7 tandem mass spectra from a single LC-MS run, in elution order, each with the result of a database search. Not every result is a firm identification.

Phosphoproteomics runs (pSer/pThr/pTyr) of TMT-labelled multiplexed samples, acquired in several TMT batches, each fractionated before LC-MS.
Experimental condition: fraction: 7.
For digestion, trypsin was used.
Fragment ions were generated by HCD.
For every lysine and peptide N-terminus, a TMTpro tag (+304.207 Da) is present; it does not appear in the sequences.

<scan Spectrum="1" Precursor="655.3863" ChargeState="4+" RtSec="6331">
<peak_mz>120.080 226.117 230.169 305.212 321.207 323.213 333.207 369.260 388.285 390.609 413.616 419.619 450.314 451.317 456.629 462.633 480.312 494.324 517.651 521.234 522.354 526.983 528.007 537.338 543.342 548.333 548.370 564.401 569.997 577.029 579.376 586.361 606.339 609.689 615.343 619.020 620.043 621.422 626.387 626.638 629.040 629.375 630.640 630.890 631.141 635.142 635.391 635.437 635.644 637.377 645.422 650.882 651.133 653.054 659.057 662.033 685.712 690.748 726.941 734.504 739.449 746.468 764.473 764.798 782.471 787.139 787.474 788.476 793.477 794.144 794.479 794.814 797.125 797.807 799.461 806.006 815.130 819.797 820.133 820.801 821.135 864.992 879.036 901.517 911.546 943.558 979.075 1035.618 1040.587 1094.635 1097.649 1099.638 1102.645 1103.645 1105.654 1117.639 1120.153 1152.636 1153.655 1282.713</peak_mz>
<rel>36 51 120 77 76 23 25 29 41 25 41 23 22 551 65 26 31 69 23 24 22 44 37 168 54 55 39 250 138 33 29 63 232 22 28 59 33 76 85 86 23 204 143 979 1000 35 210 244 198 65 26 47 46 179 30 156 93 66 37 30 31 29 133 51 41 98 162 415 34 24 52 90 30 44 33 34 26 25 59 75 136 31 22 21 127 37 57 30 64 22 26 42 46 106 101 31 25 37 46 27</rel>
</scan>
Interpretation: KKS[+79.9663]ELEFEALK, 0.98
Theoretical neutral mass: 2617.5238 Da; Mass error: -3.0 ppm; Explained intensity: 46%
Annotation: 451.317 is y1+, 564.401 is y2+, 635.437 is y3+, 764.473 is y4+, 911.546 is y5+, 1040.587 is y6+, 1282.713 is y8+, 369.260 is b1++, 390.609 is b2+++, 526.983 is b5+++, 569.997 is b6+++, 619.020 is b7+++, 662.033 is b8+++, 685.712 is b9+++, 746.468 is y4-H2O+, 879.036 is b7-H3PO4++, 943.558 is b8-H3PO4++, 979.075 is b9-H3PO4++, 1035.618 is b10-H3PO4++, 630.890 is precursor-H3PO4++++, 650.882 is precursor-H2O++++, 651.133 is precursor-NH3++++, 120.080 is F immonium, 305.212 is whole tag, 631.141 is precursor-H3PO4++++ iso1

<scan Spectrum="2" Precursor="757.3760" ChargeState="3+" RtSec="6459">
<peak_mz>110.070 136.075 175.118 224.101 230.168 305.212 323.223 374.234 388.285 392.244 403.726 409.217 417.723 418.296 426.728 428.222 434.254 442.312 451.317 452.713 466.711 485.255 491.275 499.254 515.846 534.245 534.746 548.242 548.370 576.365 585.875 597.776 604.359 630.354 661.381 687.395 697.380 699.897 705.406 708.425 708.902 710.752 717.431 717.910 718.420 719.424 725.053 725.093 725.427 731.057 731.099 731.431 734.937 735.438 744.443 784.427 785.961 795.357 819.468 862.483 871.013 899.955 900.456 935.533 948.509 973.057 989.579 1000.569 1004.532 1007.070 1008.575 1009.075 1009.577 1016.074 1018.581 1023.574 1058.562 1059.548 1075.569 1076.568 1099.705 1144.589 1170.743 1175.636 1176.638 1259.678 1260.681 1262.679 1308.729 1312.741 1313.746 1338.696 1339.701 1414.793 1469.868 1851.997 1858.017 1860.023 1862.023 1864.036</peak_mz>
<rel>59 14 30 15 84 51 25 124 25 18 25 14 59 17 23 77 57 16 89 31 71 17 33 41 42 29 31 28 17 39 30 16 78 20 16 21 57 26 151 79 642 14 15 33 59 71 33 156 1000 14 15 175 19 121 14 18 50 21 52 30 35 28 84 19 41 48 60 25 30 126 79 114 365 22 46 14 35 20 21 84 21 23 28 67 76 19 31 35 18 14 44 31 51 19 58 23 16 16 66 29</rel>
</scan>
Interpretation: S[+79.9663]PPEHYVQETPLVFSR, 0.85
Theoretical neutral mass: 2269.1105 Da; Mass error: -1.9 ppm; Explained intensity: 15%
Annotation: 175.118 is y1+, 409.217 is y3+, 718.420 is y6+, 819.468 is y7+, 948.509 is y8+, 1076.568 is y9+, 1175.636 is y10+, 1338.696 is y11+, 899.955 is y15++, 795.357 is b4+, 466.711 is b5++, 548.242 is b6++, 597.776 is b7++, 1058.562 is y9-H2O+, 1059.548 is y9-NH3+, 697.380 is b4-H3PO4+, 417.723 is b5-H3PO4++, 499.254 is b6-H3PO4++, 110.070 is H immonium, 136.075 is Y immonium, 305.212 is whole tag, 1176.638 is y10+ iso1

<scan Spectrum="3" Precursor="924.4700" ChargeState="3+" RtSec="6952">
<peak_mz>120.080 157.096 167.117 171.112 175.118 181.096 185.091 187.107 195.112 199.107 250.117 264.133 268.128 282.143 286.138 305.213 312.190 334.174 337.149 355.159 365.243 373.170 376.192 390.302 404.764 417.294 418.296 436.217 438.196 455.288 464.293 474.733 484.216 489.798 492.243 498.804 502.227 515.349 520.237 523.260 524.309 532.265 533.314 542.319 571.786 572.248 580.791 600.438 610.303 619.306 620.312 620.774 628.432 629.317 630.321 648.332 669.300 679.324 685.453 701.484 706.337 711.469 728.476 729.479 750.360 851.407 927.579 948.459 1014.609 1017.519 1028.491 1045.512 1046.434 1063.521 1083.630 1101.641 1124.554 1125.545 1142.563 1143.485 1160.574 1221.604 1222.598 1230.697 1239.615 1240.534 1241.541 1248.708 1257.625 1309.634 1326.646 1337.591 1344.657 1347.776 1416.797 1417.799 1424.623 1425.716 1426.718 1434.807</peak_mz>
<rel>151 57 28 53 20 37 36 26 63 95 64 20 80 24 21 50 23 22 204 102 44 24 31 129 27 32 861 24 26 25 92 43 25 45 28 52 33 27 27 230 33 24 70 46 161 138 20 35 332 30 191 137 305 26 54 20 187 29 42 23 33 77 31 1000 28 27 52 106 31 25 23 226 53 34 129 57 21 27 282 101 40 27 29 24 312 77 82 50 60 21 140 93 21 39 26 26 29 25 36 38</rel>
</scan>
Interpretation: IPITPTSSFVSPPPPTAS[+79.9663]PHSNR, 0.98
Theoretical neutral mass: 2770.4016 Da; Mass error: -4.8 ppm; Explained intensity: 82%
Annotation: 175.118 is y1+, 376.192 is y3+, 610.303 is y5+, 1046.434 is y9+, 1143.485 is y10+, 572.248 is y10++, 1240.534 is y11+, 620.774 is y11++, 1337.591 is y12+, 669.300 is y12++, 1424.623 is y13+, 418.296 is b1+, 515.349 is b2+, 628.432 is b3+, 729.479 is b4+, 927.579 is b6+, 1014.609 is b7+, 1101.641 is b8+, 1248.708 is b9+, 1347.776 is b10+, 1434.807 is b11+, 679.324 is y6-H3PO4+, 750.360 is y7-H3PO4+, 851.407 is y8-H3PO4+, 948.459 is y9-H3PO4+, 474.733 is y9-H3PO4++, 1045.512 is y10-H3PO4+, 523.260 is y10-H3PO4++, 1142.563 is y11-H3PO4+, 571.786 is y11-H3PO4++, 1239.615 is y12-H3PO4+, 620.312 is y12-H3PO4++, 1326.646 is y13-H3PO4+, 1425.716 is y14-H3PO4+, 711.469 is b4-H2O+, 1083.630 is b8-H2O+, 1230.697 is b9-H2O+, 1416.797 is b11-H2O+, 390.302 is a1+, 600.438 is a3+, 701.484 is a4+, 157.096 is int. SP-CO, 167.117 is int. PP-CO, 171.112 is int. TP-CO, 181.096 is int. TP-H2O, 185.091 is int. SP, 187.107 is int. VS, 195.112 is int. PP, 199.107 is int. TP, 264.133 is int. SPP-H2O, 268.128 is int. PTS-H2O, 282.143 is int. SPP, 286.138 is int. PTS, 312.190 is int. PIT, 334.174 is int. SFV, 373.170 is int. PTSS, 520.237 is int. PTSSF, 619.306 is int. PTSSFV, 120.080 is F immonium, 305.213 is whole tag, 1241.541 is y11+ iso1, 1417.799 is b11-H2O+ iso1, 1426.718 is y14-H3PO4+ iso1

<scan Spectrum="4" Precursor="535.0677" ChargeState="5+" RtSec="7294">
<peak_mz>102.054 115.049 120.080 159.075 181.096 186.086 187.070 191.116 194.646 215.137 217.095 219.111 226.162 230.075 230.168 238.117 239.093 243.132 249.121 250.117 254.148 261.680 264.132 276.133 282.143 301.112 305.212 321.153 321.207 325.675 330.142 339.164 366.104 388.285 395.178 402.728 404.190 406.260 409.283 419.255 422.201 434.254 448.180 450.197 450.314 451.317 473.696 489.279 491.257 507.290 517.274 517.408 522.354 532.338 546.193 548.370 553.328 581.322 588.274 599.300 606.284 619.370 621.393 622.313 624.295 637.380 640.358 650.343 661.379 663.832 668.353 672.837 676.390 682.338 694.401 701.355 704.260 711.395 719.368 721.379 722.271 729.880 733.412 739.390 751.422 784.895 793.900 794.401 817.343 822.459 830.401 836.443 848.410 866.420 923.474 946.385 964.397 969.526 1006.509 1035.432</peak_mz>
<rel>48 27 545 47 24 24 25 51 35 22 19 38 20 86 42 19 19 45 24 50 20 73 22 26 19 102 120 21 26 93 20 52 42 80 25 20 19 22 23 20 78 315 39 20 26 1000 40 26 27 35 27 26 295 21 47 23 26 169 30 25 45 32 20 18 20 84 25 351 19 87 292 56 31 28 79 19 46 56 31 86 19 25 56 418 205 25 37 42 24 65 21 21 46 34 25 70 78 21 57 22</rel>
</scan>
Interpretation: EFSAPST[+79.9663]PTGTLEFAGGDAK, 0.80; else EFSAPSTPTGT[+79.9663]LEFAGGDAK, 0.10; else EFSAPSTPT[+79.9663]GTLEFAGGDAK, 0.05
Same sequence; the site is what is uncertain.
Annotation, taking the likeliest candidate: 451.317 is y1+, 226.162 is y1++, 522.354 is y2+, 261.680 is y2++, 637.380 is y3+, 694.401 is y4+, 751.422 is y5+, 822.459 is y6+, 969.526 is y7+, 434.254 is b1+, 581.322 is b2+, 668.353 is b3+, 739.390 is b4+, 836.443 is b5+, 923.474 is b6+, 619.370 is y3-H2O+, 676.390 is y4-H2O+, 733.412 is y5-H2O+, 402.728 is y6-H2O++, 650.343 is b3-H2O+, 721.379 is b4-H2O+, 1006.509 is b7-H3PO4+, 406.260 is a1+, 553.328 is a2+, 640.358 is a3+, 711.395 is a4+, 115.049 is int. GG, 159.075 is int. SA, 186.086 is int. AGG, 187.070 is int. DA, 191.116 is int. FA-CO, 215.137 is int. TL, 219.111 is int. FA, 230.075 is int. GGD, 243.132 is int. LE, 276.133 is int. FAG, 301.112 is int. AGGD, 366.104 is int. PST[+79.9663], 599.300 is int. PTGTLE, 102.054 is E immonium, 120.080 is F immonium, 305.212 is whole tag

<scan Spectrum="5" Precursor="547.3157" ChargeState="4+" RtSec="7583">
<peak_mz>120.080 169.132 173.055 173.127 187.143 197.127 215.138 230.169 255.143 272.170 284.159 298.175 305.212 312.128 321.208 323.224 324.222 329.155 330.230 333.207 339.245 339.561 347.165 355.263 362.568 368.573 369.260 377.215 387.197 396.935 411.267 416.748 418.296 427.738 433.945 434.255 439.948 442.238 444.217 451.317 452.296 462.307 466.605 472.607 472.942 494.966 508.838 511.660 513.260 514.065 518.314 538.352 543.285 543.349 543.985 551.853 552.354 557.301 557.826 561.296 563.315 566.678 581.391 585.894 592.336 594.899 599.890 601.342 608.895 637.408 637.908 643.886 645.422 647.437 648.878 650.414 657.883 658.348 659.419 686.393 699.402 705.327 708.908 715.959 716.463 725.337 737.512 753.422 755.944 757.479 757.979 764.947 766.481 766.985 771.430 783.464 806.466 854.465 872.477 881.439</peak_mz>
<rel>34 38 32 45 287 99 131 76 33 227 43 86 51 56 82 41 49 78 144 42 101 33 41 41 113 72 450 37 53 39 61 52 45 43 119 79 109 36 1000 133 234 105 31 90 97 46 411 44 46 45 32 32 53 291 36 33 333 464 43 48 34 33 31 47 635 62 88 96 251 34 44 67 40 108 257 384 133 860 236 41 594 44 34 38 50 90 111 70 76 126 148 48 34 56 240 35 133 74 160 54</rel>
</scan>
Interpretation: KPS[+79.9663]LSLTLTLGDRP, 0.98
Theoretical neutral mass: 2185.2369 Da; Mass error: -1.4 ppm; Explained intensity: 65%
Annotation: 272.170 is y2+, 387.197 is y3+, 444.217 is y4+, 557.301 is y5+, 658.348 is y6+, 771.430 is y7+, 872.477 is y8+, 737.512 is b1+, 369.260 is b1++, 557.826 is b4++, 601.342 is b5++, 657.883 is b6++, 764.947 is b8++, 255.143 is y2-NH3+, 753.422 is y7-H2O+, 377.215 is y7-H2O++, 854.465 is y8-H2O+, 427.738 is y8-H2O++, 452.296 is b3-H3PO4++, 508.838 is b4-H3PO4++, 552.354 is b5-H3PO4++, 592.336 is b5-H2O++, 608.895 is b6-H3PO4++, 648.878 is b6-H2O++, 659.419 is b7-H3PO4++, 699.402 is b7-H2O++, 715.959 is b8-H3PO4++, 755.944 is b8-H2O++, 766.481 is b9-H3PO4++, 806.466 is b9-H2O++, 173.055 is int. GD, 187.143 is int. LT-CO, 197.127 is int. LT-H2O, 215.138 is int. LT, 329.155 is int. GDR, 442.238 is int. LGDR, 305.212 is whole tag, 716.463 is b8-H3PO4++ iso1, 766.985 is b9-H3PO4++ iso1

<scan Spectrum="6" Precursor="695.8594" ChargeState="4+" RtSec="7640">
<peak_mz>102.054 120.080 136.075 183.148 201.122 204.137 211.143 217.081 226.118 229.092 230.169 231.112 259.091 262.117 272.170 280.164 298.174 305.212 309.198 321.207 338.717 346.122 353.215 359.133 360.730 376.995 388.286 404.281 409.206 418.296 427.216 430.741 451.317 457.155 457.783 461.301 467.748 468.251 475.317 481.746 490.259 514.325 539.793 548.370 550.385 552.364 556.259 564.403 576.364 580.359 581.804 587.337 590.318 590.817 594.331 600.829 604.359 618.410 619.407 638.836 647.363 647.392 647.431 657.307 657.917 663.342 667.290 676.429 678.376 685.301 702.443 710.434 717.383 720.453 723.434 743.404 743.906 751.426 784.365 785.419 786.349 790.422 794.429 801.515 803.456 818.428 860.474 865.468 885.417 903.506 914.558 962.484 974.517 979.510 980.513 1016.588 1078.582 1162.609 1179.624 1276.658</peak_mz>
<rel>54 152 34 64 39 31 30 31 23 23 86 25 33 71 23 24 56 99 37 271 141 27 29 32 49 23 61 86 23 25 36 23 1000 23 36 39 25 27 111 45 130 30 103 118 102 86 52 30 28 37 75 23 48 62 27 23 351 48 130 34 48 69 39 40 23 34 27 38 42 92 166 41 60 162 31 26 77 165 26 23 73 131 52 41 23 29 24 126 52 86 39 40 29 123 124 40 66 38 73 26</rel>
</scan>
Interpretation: VAEFNNVTPLSEEEVTS[+79.9663]VK, 0.99
Theoretical neutral mass: 2779.4178 Da; Mass error: -3.3 ppm; Explained intensity: 53%
Annotation: 451.317 is y1+, 550.385 is y2+, 717.383 is y3+, 818.428 is y4+, 404.281 is b1+, 475.317 is b2+, 604.359 is b3+, 751.426 is b4+, 865.468 is b5+, 979.510 is b6+, 1078.582 is b7+, 1179.624 is b8+, 619.407 is y3-H3PO4+, 720.453 is y4-H3PO4+, 360.730 is y4-H3PO4++, 962.484 is b6-NH3+, 1162.609 is b8-NH3+, 576.364 is a3+, 723.434 is a4+, 183.148 is int. PL-CO, 201.122 is int. VT, 211.143 is int. PL, 217.081 is int. SE, 229.092 is int. NN, 259.091 is int. EE, 262.117 is int. FN, 280.164 is int. VTP-H2O, 298.174 is int. VTP, 346.122 is int. SEE, 427.216 is int. PLSE, 556.259 is int. PLSEE, 685.301 is int. PLSEEE, 102.054 is E immonium, 120.080 is F immonium, 305.212 is whole tag, 980.513 is b6+ iso1

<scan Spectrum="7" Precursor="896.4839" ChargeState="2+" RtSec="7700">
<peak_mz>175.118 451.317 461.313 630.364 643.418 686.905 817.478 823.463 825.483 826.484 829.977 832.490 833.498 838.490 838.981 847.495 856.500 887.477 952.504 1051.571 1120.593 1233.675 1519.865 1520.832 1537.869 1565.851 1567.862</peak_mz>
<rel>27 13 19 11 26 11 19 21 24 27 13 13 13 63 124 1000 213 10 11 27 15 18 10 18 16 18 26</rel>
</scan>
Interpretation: RLS[+79.9663]VELTSSLFR, 0.99
Theoretical neutral mass: 1790.9616 Da; Mass error: -4.7 ppm; Explained intensity: 67%
Annotation: 175.118 is y1+, 823.463 is y7+, 952.504 is y8+, 1051.571 is y9+, 461.313 is b1+, 1120.593 is y10-H3PO4+, 1233.675 is y11-H3PO4+, 643.418 is b3-H3PO4+, 630.364 is b9-H3PO4++, 686.905 is b10-H3PO4++, 1519.865 is b11-H3PO4+, 847.495 is precursor-H3PO4++, 887.477 is precursor-H2O++